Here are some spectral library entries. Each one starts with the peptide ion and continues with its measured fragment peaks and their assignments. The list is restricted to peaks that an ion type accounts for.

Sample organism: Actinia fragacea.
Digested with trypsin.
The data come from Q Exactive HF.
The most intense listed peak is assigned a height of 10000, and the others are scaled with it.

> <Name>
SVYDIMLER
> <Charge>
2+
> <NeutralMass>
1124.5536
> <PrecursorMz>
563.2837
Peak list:
- 102.06 407 [immonium E]
- 136.08 4504 [immonium Y]
- 158.09 360 [y_1-NH3]
- 159.11 10000 [a_2]
- 175.12 2849 [y_1]
- 187.11 2395 [b_2]
- 201.12 402 [internal DI-CO]
- 229.12 236 [internal DI]
- 251.10 539 [internal YD-CO]
- 263.14 3096 [internal VY]
- 279.10 1012 [internal YD]
- 287.13 254 [y_2-NH3]
- 304.16 351 [y_2]
- 360.15 229 [internal DIM]
- 374.17 686 [internal MLE]
- 392.18 458 [internal YDI]
- 400.22 308 [y_3-NH3]
- 417.24 960 [y_3]
- 465.20 282 [b_4]
- 548.28 2461 [y_4]
- 661.37 3821 [y_5]
- 776.39 3425 [y_6]
- 939.46 7324 [y_7]
//
Posterior probability: 0.99

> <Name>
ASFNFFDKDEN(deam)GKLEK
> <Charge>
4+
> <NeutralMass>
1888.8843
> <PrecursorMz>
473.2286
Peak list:
- 102.06 383 [immonium E]
- 120.08 10000 [immonium F]
- 129.10 3271 [y_1-H2O]
- 130.09 963 [y_1-NH3]
- 131.08 2085 [a_2]
- 147.11 1642 [y_1]
- 159.08 1428 [b_2]
- 207.11 4915 [internal SF-CO]
- 217.10 1449 [internal SF-H2O]
- 234.12 1627 [internal FN-CO]
- 235.11 839 [internal SF]
- 244.13 435 [internal DK]
- 258.14 582 [y_2-H2O]
- 262.12 1827 [internal FN]
- 276.15 586 [y_2]
- 287.68 1035 [y_5(2+)]
- 345.19 403 [y_6(2+)]
- 389.24 814 [y_3]
- 409.18 347 [internal FNF]
- 531.28 618 [y_9(2+)]
- 574.35 964 [y_5]
- 588.79 900 [y_10(2+)]
- 653.32 370 [y_11-H2O(2+)]
- 662.32 1885 [y_11(2+)]
- 689.38 1068 [y_6]
- 726.85 401 [y_12-H2O(2+)]
- 735.86 1595 [y_12(2+)]
- 784.37 560 [y_13-NH3(2+)]
- 792.88 1176 [y_13(2+)]
- 818.42 441 [y_7]
- 933.45 1045 [y_8]
- 1176.57 450 [y_10]
//
Posterior probability: 0.99